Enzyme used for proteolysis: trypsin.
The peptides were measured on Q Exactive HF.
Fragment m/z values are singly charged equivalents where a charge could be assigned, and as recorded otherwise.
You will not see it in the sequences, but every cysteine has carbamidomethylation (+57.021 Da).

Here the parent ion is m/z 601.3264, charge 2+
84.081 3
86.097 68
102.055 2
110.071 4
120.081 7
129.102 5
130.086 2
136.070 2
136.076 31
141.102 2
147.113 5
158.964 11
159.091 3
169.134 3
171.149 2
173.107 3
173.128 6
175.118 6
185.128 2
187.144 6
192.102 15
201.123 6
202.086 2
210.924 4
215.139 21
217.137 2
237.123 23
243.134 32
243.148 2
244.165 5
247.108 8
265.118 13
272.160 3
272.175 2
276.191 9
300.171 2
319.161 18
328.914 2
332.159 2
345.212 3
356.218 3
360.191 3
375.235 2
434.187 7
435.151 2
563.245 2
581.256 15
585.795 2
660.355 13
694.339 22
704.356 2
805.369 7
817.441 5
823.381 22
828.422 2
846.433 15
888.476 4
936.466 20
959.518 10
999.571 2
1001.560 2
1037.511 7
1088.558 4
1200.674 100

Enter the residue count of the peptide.
Length: 10 residues.

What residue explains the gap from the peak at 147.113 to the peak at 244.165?
The gap is 97.052, which matches proline (P), residue mass 97.053.

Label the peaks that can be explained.
y1 +K at 147.113 | y2 +P at 244.165 | y3 +T at 345.212 | y6 +SID at 660.355 | y7 +W at 846.433 | y8 +I at 959.518 | y9 +E at 1088.558 | b2 +IE at 243.134 | b3 +I at 356.218 | y1-H2O at 129.102 | y1-NH3 at 130.086 | y7-H2O at 828.422 | a2 at 215.139 | immonium K-NH3 at 84.081 | immonium L/I at 86.097 | immonium E at 102.055 | immonium W at 159.091

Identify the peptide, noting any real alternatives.
1) IEIWSIDTPK [99%]